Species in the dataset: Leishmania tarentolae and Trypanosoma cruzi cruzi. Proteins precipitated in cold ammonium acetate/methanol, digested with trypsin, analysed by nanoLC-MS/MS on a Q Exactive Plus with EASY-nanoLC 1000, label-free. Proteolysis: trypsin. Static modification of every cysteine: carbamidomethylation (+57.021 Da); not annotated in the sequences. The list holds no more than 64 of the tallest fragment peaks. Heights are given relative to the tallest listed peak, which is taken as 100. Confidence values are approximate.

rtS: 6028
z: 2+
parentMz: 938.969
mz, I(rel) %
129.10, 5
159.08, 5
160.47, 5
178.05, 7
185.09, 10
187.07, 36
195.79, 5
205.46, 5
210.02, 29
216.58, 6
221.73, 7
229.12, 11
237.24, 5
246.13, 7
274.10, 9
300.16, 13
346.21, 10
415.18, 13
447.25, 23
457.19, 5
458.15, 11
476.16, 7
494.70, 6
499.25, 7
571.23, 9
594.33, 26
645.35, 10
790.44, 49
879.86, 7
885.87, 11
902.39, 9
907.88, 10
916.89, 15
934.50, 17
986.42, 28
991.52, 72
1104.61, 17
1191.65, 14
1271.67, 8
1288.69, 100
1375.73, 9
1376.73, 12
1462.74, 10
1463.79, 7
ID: GEIDSSPSLGGSPVFTQAK [0.99]
Molecular formula: C81H129N21O30 | Calculated mass: 1875.9214 Da | Explained intensity: 69% | Measured neutral mass: 1875.923 Da
Assigned peaks: y1-H2O = 129.10, a2 = 159.08, SP internal = 185.09, b2 = 187.07, ID internal = 229.12, b3 = 300.16, y3 = 346.21, b4 = 415.18, y4 = 447.25, PSLGGS internal = 499.25, b6-H2O = 571.23, y5 = 594.33, y7 = 790.44, y9 = 934.50, y10 = 991.52, y11 = 1104.61, y12 = 1191.65, y13-NH3 = 1271.67, y13 = 1288.69, y14 = 1375.73, y14 M+1 = 1376.73, y15 = 1462.74